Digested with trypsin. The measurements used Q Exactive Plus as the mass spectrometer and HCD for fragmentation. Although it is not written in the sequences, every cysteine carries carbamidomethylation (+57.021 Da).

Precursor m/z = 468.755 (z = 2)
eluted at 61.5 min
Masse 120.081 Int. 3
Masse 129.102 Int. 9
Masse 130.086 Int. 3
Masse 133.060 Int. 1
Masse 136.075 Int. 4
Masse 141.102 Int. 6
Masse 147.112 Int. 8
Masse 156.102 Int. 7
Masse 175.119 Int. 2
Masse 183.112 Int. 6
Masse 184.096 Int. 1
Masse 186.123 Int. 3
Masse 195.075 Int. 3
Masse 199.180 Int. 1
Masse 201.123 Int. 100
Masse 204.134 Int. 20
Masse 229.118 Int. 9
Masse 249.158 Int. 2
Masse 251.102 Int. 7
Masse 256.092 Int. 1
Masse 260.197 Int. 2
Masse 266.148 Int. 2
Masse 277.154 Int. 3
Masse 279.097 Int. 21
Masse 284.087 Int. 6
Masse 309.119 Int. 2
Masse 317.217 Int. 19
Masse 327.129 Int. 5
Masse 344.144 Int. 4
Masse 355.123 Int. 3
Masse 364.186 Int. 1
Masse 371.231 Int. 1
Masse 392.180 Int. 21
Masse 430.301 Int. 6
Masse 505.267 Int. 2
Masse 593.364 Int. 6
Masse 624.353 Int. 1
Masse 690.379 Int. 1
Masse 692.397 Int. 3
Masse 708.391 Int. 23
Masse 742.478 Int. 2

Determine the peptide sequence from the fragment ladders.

For the precursor at m/z 468.755 in charge state 2+, the neutral mass is 935.495 Da.

y ladder as read from the C-terminus, with water plus a proton (19.018) as the base:
y1 147.112: +128.094 = K
y2 204.134: +57.022 = G
y3 317.217: +113.083 = L/I
y4 430.301: +113.084 = L/I
y5 593.364: +163.063 = Y
y6 708.391: +115.027 = D
MH+ minus the last y ion: 228.11 = tentatively D + L/I, or E + V, or M + P, order unknown

From the N-terminus, the b series, with one proton (1.007) as its origin:
b2 229.118: +228.111 = tentatively D + L/I, or E + V, or M + P, order unknown
b3 344.144: +115.026 = D

From these steps alone: [228.111]DYLLGK. Read L as L or I.

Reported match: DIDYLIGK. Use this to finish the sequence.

228.111 Da is DI, whose residues add up to 228.111.
Its calculated mass is 935.496 Da, and the precursor gives 935.495.

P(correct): 99%
Fragment ions: {"y(1)-H2O": 129.102, "y(1)-NH3": 130.086, "Imm-Y": 136.075, "y(1)": 147.112, "y(2)-H2O": 186.123, "a(2)": 201.123, "y(2)": 204.134, "b(2)": 229.118, "int(YL-CO)": 249.158, "int(DY-CO)": 251.102, "int(YL)": 277.154, "int(DY)": 279.097, "y(3)": 317.217, "b(3)": 344.144, "int(IDY)": 392.180, "y(4)": 430.301, "int(IDYL)": 505.267, "y(5)": 593.364, "y(6)-H2O": 690.379, "y(6)": 708.391}